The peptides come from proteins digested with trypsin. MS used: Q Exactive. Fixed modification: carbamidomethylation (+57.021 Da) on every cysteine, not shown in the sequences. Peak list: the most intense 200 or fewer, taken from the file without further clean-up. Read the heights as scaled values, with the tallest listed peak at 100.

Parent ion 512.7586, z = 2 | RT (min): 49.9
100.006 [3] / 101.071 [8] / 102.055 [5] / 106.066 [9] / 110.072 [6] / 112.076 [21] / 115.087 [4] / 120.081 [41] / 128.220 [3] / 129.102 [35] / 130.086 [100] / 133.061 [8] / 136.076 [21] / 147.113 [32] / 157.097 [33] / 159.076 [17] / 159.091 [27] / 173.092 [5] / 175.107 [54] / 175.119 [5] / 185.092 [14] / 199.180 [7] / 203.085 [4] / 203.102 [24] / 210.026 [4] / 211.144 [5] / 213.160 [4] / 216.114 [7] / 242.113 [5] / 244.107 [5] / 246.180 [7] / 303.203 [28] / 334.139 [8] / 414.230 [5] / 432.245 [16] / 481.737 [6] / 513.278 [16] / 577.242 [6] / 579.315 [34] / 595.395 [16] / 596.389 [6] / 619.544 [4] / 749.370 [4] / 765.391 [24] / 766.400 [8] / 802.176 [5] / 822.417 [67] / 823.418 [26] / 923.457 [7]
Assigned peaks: 147.113: y1 +K | 246.180: y2 +V | 303.203: y3 +G | 432.245: y4 +E | 579.315: y5 +F | 765.391: y6 +W | 822.417: y7 +G | 923.457: y8 +T | 203.102: b2 +TT | 129.102: y1-18 | 130.086: y1-17 | 414.230: y4-18 | 185.092: b2-18 | 242.113: b3-18 | 175.107: a2 | 157.097: int GV | 159.076: int TG | 216.114: int GW-28 | 244.107: int GW | 334.139: int FEG | 102.055: imm(E) | 120.081: imm(F) | 159.091: imm(W) | 766.400: y6 iso1 | 823.418: y7 iso1
Peptide call: TTGWFEGVK (very strong, 99%)
Modifications: none | Calculated mass: 1023.5025 Da | Error: +0.1 ppm | Intensity explained: 78% | Observed mass: 1023.503 Da | Order taken from the database: none